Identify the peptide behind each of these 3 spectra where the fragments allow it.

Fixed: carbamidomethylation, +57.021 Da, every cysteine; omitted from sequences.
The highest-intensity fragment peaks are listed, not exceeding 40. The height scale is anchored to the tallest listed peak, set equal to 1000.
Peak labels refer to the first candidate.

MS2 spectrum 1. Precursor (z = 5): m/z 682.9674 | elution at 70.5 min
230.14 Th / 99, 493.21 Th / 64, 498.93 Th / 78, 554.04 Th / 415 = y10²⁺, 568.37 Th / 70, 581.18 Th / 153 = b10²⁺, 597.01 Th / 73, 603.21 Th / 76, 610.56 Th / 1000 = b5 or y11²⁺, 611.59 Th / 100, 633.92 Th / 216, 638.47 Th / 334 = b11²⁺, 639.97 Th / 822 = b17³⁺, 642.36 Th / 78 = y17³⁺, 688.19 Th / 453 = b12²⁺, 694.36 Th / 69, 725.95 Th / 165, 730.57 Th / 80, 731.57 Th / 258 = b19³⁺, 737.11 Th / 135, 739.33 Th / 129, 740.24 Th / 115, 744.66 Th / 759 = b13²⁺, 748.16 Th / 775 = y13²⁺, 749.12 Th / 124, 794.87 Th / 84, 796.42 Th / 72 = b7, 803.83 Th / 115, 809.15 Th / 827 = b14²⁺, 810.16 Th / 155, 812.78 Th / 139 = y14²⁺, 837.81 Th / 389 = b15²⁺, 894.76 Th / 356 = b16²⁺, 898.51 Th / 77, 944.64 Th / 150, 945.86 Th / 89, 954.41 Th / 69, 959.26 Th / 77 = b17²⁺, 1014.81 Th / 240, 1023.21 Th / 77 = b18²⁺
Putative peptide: IQVRLGEHN[Deamidated]INVLEGNEQFIDAANIIKHPK
Confidence in the match: very low, 35%
Close rivals: IQ[Deamidated]VRLGEHNINVLEGNEQFIDAANIIKHPK (very low, 30%); IQVRLGEHNIN[Deamidated]VLEGNEQFIDAANIIKHPK (very low, 20%); something else (very low, 15%)
Localization is not certain.
Protein: trypsin (Try10, Q792Z1) | Measured neutral mass: 3409.801 Da

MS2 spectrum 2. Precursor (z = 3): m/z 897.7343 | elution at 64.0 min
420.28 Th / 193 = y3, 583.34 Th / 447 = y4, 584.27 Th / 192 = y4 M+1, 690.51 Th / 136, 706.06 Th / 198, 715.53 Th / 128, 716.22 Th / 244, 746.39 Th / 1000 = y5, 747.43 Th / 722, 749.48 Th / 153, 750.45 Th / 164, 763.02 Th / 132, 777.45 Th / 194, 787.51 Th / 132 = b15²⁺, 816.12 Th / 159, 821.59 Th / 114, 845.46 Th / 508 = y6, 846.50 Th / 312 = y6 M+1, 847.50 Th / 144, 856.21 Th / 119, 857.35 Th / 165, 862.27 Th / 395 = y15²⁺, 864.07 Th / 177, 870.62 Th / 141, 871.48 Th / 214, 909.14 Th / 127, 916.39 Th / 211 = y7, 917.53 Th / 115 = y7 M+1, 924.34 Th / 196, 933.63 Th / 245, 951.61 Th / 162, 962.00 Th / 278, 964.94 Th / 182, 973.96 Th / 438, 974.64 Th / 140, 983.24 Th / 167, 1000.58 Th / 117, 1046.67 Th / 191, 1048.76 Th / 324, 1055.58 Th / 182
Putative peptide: SSSTAYMQLSSLTSEDSAVYYCAR[Methyl]
Confidence in the match: low, 40%
Close rivals: something else (low, 60%)
Measured neutral mass: 2690.181 Da

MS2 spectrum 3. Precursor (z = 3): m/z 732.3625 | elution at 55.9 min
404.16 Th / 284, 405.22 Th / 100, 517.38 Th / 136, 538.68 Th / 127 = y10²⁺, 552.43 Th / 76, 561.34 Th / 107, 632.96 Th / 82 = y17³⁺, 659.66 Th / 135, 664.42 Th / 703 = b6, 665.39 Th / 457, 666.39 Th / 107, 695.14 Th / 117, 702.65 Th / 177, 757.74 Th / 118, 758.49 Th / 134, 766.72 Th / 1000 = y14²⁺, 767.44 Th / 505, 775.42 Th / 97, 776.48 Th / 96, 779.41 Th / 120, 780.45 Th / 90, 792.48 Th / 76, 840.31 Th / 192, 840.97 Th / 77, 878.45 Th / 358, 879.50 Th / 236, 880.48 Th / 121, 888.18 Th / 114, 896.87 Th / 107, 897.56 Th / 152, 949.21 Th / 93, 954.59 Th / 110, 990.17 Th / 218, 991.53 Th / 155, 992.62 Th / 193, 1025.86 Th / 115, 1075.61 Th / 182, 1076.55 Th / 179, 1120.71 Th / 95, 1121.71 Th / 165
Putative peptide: LGEHNINVLEGNEQ[Ammonia-loss]FVNSAK
Confidence in the match: very low, 25%
Close rivals: LGEHNINVLEGNEQFVN[Ammonia-loss]SAK (very low, 5%); LGEHNINVLEGN[Ammonia-loss]EQFVNSAK (very low, 5%); something else (medium, 65%)
Localization is not certain.
Measured neutral mass: 2194.066 Da

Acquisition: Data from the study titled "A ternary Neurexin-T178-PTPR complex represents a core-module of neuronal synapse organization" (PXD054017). Species in the dataset: Mus musculus and Rattus norvegicus. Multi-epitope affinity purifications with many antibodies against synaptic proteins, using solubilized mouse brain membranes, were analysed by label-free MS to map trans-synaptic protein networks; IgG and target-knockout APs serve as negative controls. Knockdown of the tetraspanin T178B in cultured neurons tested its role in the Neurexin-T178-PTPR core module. Enzyme used for proteolysis: trypsin. Precursors were fragmented using CID. Fragment m/z values are accurate only to about 0.5.